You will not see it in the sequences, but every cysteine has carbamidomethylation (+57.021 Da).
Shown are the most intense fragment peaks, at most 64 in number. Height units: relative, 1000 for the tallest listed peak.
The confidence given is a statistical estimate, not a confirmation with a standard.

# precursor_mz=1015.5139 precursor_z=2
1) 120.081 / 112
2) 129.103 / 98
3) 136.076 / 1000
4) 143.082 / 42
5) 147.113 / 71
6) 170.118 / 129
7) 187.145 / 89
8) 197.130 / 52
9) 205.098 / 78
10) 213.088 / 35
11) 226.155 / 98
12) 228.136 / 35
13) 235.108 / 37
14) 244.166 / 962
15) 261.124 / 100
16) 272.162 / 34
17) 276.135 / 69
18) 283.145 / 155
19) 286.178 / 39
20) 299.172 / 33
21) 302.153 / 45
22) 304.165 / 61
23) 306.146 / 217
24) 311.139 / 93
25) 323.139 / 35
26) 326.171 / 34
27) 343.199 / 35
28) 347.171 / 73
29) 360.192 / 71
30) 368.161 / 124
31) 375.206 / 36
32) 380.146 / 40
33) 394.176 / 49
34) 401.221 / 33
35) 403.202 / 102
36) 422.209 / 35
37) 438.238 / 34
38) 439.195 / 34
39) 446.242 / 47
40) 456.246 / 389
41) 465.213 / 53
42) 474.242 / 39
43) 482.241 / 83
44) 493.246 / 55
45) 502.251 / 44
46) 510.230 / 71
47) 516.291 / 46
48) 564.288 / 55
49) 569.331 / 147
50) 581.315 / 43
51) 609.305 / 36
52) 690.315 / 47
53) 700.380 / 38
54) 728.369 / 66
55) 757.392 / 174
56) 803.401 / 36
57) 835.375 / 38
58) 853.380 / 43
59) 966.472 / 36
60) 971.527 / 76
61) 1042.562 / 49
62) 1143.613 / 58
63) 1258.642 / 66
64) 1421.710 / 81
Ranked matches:
1. AAYFGVYDTAK(hib)GMLPDPK [0.90]
Calculated monoisotopic mass: 2028.9867 Da | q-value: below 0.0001 | Taxon: Mus musculus | Observed mass: 2029.013 Da | Residues the ladder does not order: F4-V6, G12-M13, P15-D16
Annotation: 136.076 imm Y, 244.166 y2, 456.246 y4, 306.146 b3, 757.392 y7, 283.145 int. YF-CO, 569.331 y5, 368.161 int. YFG, 120.081 imm F, 403.202 int. K(hib)GM, 226.155 y2-H2O, 129.103 y1-H2O, 311.139 int. YF, 1421.710 y12, 205.098 int. FG, 971.527 y8, 147.113 y1, 1258.642 y11, 304.165 int. FGV, 1143.613 y10, 1042.562 y9, 302.153 int. GML, 502.251 int. DTAK(hib), 143.082 b2, 380.146 int. YDT, 474.242 int. AK(hib)GM, 286.178 int. AK(hib), 235.108 int. AY, 609.305 b6, 213.088 int. PD, 343.199 int. AK(hib)G, 438.238 y4-H2O, 272.162 int. K(hib)G, 439.195 int. AYFG, 326.171 int. LPD

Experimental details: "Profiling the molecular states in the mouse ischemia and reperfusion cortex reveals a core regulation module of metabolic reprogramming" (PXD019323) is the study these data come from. The sample is from Mus musculus. Digest: trypsin. Instrument used: Q Exactive Plus. Fragmentation used: HCD.